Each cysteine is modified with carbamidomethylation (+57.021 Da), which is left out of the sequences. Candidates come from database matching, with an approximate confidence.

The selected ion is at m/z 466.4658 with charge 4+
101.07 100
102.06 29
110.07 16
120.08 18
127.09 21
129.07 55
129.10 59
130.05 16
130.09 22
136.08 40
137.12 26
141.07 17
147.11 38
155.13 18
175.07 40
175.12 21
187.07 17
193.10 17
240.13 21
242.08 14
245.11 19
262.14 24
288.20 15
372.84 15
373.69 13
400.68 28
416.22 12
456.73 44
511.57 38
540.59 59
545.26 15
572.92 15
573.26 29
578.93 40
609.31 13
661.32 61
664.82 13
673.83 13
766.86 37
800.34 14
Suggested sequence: GADSGEEKEEGINREDK
ID confidence: 0.99
Mods: none
Chemical formula: C73H119N23O34
Calculated mass: 1861.8290 Da
Error: +2.7 ppm
Matched intensity: 63%
Bonds covered: 10 of 16
From protein: Protein PBDC1 (PBDC1, Q9BVG4)
Species: Homo sapiens
Residues whose order the peaks leave open: G1-A2, G5-E6, G11-I12, N13-E15
Identified fragments:
- y1, 147.11
- y2, 262.14
- y5, 661.32
- y7^2, 416.22
- y9^2, 545.26
- y10^2, 609.31
- y11^2, 673.83
- y13^2, 766.86
- y13^3, 511.57
- y14^3, 540.59
- y15^3, 578.93
- b2, 129.07
- b16^3, 572.92
- y1-H2O, 129.10
- y1-NH3, 130.09
- y2-NH3, 245.11
- y11-H2O^2, 664.82
- a2, 101.07
- int. AD, 187.07
- E immonium, 102.06
- b16^3 isotope, 573.26

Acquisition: Sample: Homo sapiens. Sample conditions: material: formalin-fixed paraffin-embedded tumor tissue; clinical group: diffuse large B-cell lymphoma; mixed: patient tumor and super-SILAC cell line standard; extract: tryptic peptides, strong anion exchange fractionation. Protein digestion was performed with trypsin. The spectra were recorded with HCD fragmentation.